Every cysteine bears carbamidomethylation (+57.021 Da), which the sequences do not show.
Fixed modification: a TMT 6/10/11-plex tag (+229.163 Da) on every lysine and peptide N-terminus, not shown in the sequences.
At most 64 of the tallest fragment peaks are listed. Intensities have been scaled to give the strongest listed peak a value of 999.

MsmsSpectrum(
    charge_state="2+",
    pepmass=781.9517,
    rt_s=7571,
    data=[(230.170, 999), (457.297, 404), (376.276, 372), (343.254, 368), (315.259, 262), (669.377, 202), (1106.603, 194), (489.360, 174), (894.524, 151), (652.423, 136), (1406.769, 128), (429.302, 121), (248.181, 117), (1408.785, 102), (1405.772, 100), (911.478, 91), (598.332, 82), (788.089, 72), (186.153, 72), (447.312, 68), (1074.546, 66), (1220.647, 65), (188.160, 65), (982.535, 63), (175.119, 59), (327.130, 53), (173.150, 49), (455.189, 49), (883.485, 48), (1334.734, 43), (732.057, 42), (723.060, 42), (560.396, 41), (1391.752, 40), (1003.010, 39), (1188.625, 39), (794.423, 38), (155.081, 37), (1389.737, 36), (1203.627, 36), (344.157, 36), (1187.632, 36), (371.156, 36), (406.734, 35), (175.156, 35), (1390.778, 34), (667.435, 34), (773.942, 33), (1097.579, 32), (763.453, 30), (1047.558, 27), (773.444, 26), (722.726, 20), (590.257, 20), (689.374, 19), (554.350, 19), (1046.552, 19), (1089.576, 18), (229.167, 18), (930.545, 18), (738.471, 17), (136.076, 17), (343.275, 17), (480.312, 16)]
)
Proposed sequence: LNPDNQYLK, 99%
Modified residues: only the fixed ones
Calculated mass: 1561.8870 Da
Error: +1.2 ppm
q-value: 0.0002
From protein: Interferon-induced protein with tetratricopeptide repeats 2 (IFIT2, P09913)
Location: 204-212
Neutral mass: 1561.889 Da
Assigned peaks:
mz,ion
136.076,imm. Y
230.170,whole tag
315.259,a1
327.130,int NPD
343.254,b1
376.276,y1
429.302,a2
455.189,int PDNQ
457.297,b2
489.360,y2
554.350,b3
652.423,y3
669.377,b4
763.453,y4-NH3
773.444,prec-NH3++
773.942,prec-NH3++ isotope
883.485,a6
894.524,y5
911.478,b6
1046.552,a7
1074.546,b7
1089.576,y7-NH3
1106.603,y7
1187.632,b8
1203.627,y8-NH3
1220.647,y8

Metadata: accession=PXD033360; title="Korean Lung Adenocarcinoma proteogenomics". The sample comes from Homo sapiens. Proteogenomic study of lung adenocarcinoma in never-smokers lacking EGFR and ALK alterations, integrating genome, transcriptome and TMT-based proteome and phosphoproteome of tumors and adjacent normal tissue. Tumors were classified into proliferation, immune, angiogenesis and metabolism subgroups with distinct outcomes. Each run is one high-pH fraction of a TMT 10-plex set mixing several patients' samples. Digestion protease: trypsin. Acquired on Q Exactive with HCD.